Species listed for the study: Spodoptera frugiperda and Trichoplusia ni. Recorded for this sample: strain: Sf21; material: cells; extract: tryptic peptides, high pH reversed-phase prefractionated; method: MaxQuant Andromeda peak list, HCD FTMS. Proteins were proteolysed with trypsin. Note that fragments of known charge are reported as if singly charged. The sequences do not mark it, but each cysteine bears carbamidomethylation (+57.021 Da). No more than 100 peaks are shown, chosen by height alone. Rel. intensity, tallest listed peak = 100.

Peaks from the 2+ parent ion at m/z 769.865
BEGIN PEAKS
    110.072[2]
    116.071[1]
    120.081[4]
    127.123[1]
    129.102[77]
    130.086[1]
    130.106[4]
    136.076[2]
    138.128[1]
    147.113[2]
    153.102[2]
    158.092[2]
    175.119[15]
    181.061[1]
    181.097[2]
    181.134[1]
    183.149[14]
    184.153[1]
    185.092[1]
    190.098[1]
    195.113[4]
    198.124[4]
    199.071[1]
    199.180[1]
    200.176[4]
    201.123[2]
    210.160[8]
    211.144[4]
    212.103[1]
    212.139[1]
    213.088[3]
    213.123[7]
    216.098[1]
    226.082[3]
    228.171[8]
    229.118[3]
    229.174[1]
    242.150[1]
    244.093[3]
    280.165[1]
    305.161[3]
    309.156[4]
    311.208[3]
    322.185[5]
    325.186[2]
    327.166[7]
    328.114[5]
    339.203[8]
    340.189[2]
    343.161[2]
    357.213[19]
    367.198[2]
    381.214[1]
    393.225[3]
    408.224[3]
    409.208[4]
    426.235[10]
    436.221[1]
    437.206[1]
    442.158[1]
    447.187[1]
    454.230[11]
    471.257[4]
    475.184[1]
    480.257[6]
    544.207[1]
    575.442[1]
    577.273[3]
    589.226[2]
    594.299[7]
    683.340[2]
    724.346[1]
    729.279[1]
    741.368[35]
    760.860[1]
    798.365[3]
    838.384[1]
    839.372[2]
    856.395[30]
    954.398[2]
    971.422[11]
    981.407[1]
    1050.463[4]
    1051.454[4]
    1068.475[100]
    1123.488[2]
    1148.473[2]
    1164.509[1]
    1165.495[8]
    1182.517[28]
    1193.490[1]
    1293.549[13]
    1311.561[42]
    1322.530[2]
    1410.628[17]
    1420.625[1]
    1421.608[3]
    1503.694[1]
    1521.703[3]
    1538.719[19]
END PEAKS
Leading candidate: KVENPDDFNSAFR
Conf.: 0.99
PTMs: none; Monoisotopic mass: 1537.7161 Da; Explained intensity: 71%; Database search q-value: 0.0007; Precursor neutral mass: 1537.715 Da; Order not shown by the fragments: none
Peaks accounted for: 175.119 is y1; 322.185 is y2; 393.225 is y3; 480.257 is y4; 594.299 is y5; 741.368 is y6; 856.395 is y7; 971.422 is y8; 1068.475 is y9; 1182.517 is y10; 1311.561 is y11; 1410.628 is y12; 228.171 is b2; 357.213 is b3; 471.257 is b4; 683.340 is b6; 798.365 is b7; 158.092 is y1-NH3; 305.161 is y2-NH3; 577.273 is y5-NH3; 724.346 is y6-NH3; 838.384 is y7-H2O; 839.372 is y7-NH3; 954.398 is y8-NH3; 1050.463 is y9-H2O; 1051.454 is y9-NH3; 1164.509 is y10-H2O; 1165.495 is y10-NH3; 1293.549 is y11-H2O; 210.160 is b2-H2O; 211.144 is b2-NH3; 339.203 is b3-H2O; 340.189 is b3-NH3; 454.230 is b4-NH3; 200.176 is a2; 760.860 is parent-H2O++; 1538.719 is parent; 185.092 is internal PD-CO; 201.123 is internal VE-CO; 212.103 is internal NP; 213.088 is internal PD; 216.098 is internal EN-CO; 226.082 is internal EN-H2O; 229.118 is internal VE; 244.093 is internal EN; 328.114 is internal PDD; 343.161 is internal VEN; 442.158 is internal NPDD; 475.184 is internal PDDF; 589.226 is internal PDDFN; 120.081 is imm F; 229.174 is b2 isotope